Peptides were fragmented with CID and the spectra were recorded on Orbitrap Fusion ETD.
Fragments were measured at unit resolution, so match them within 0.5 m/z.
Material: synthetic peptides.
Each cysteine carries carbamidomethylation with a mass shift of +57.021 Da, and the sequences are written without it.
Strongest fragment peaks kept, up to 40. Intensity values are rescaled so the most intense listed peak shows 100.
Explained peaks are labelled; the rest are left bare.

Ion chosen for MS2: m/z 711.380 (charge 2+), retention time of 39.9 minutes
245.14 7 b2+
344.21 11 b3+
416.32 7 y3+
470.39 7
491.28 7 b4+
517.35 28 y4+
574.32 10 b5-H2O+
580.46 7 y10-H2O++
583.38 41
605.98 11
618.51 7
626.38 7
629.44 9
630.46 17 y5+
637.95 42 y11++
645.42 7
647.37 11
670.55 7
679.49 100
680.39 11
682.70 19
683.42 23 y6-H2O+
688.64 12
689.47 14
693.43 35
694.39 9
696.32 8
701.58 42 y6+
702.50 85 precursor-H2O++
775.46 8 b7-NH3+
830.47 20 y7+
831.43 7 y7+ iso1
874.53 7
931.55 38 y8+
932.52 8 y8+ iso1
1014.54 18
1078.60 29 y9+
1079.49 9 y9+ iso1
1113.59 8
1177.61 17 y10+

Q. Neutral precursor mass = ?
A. In daltons, 1420.745, from (m/z − 1.00728) × 2.

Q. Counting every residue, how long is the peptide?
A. Number of residues: 12.

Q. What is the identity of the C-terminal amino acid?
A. R, arginine.

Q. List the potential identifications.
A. FPVM(ox)TEAITQIR (secure, 99%)

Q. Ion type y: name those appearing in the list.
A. y3, y4, y5, y6, y7, y8, y9, y10 and y11.